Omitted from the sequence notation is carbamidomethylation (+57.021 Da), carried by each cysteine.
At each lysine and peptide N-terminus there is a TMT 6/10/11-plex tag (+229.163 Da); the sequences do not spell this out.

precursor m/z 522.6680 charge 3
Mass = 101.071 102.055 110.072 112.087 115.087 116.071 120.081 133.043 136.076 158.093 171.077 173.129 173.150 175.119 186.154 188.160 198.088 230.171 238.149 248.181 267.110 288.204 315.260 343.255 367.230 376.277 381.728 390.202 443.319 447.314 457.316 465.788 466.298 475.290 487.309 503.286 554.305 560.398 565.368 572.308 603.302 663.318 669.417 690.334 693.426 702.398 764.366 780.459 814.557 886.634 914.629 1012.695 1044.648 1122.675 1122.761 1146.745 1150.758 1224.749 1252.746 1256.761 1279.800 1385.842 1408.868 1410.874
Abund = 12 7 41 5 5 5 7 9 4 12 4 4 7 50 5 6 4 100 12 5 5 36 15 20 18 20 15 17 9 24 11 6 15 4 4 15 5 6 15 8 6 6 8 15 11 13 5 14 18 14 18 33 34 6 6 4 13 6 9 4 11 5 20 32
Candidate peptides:
#1 IKNVVHELR	99%
PTMs: only the fixed ones | Molecular formula: C65[13C]8H126N18[15N]2O17 | Share of listed intensity explained: 40% | Backbone bonds with an ion: 6 of 8 | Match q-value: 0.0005 | From protein: Cytoplasmic dynein 1 heavy chain 1 (DYNC1H1, Q14204) | Residues: 955-963
Identified fragments:
imm(E)	102.055
imm(H)	110.072
imm(R-NH3)	112.087
y1-NH3	158.093
y1	175.119
tag ion	230.171
y2	288.204
a1	315.260
b1	343.255
b4^2	457.316
y4	554.305
b3	814.557
b5	1012.695

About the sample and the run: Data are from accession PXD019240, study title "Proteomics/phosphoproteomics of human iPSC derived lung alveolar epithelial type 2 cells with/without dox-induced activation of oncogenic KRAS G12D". Sample: Homo sapiens. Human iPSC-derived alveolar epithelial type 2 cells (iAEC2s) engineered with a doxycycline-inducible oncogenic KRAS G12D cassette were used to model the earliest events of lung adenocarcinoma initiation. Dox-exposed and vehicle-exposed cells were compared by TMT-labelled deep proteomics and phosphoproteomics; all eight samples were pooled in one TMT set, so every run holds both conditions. Recorded for this sample: strain: iPSC line with NKX2-1 GFP and SFTPC tdTomato reporters; material: iPSC-derived alveolar epithelial type 2 cells; genotype: doxycycline-inducible KRAS G12D in AAVS1; extract: whole proteome; tmt mix: doxycycline vs vehicle. The digestion used trypsin. The mass spectrometer was Q Exactive HF-X. Multiply charged fragments may be listed at their singly charged m/z, since the data were charge-deconvoluted.